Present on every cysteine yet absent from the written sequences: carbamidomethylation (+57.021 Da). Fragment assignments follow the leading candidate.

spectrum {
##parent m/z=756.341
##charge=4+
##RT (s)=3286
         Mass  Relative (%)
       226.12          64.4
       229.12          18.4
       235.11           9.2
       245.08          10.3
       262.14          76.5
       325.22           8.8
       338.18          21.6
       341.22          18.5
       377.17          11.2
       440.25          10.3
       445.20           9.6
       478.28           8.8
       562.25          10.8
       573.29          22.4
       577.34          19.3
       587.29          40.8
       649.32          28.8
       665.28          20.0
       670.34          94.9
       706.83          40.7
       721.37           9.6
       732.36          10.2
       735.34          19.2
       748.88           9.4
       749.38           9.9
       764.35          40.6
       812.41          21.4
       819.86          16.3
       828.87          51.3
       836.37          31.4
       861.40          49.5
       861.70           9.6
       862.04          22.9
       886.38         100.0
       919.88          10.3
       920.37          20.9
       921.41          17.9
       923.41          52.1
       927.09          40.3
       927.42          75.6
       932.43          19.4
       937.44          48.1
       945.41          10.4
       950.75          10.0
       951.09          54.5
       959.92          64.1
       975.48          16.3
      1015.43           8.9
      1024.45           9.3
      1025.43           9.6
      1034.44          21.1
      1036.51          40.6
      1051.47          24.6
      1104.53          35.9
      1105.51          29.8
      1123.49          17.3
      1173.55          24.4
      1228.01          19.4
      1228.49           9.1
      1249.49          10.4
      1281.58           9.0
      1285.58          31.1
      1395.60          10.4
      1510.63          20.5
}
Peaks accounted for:
m/z 886.38: y15 2+
m/z 670.34: y6
m/z 262.14: y2
m/z 927.42: y23 3+ M+1
m/z 226.12: b3-H2O
m/z 959.92: y16 2+
m/z 828.87: y14 2+
m/z 706.83: y12 2+
m/z 764.35: y13 2+
m/z 927.09: y23 3+
m/z 1104.53: b10
m/z 649.32: y11 2+
m/z 862.04: y21 3+ M+1
m/z 573.29: y5
m/z 812.41: b8
m/z 1228.01: y20 2+
m/z 819.86: y14-H2O 2+
m/z 975.48: b9
m/z 377.17: y3
m/z 245.08: DE internal
m/z 440.25: b5
m/z 732.36: PVKDEY internal
m/z 950.75: y24 3+
m/z 861.70: y21 3+
m/z 1024.45: y17 2+
m/z 1015.43: y17-H2O 2+
m/z 325.22: PVK internal
Best match: ATAPVKDEYEFDEDDEQDRVPPVDDK 99%
PTMs: none
Molecular formula: C129H192N32O52
Monoisotopic mass: 3021.3363 Da
Source protein: Ankyrin repeat domain-containing protein 11 (ANKRD11, Q6UB99)
Location: 339-364
Stretches of unproven order: A1-T2, P4-V5, D7-E8, E16-V20, P22-V23, D25-K26

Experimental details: Sample from Homo sapiens. Sample details: strain: K562; treatment: none (nuclear proteome); extract: nuclear extract, FASP digest; method: label-free, SAX fractionation; fraction: SAX pH 3. Protease used: trypsin. Precursor fragmentation: HCD.